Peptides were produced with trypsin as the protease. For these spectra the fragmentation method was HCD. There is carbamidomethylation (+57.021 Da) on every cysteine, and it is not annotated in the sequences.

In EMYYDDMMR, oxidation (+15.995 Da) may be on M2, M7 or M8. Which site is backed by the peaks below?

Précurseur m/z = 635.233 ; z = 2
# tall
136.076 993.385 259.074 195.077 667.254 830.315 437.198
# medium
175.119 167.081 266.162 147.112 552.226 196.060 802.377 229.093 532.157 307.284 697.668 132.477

The ions y5 at 667.254, y6 at 830.315 and y7 at 993.385 fit M2 and not M7. It is M2, and not M8, that fits y5 at 667.254, y6 at 830.315 and y7 at 993.385. The modification is placed on M2, which gives EM[Oxidation]YYDDMMR.

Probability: 0.99
Peak annotations: 136.076 is immonium Y; 175.119 is y1; 259.074 is b2-H2O; 437.198 is y3; 552.226 is y4; 667.254 is y5; 830.315 is y6; 993.385 is y7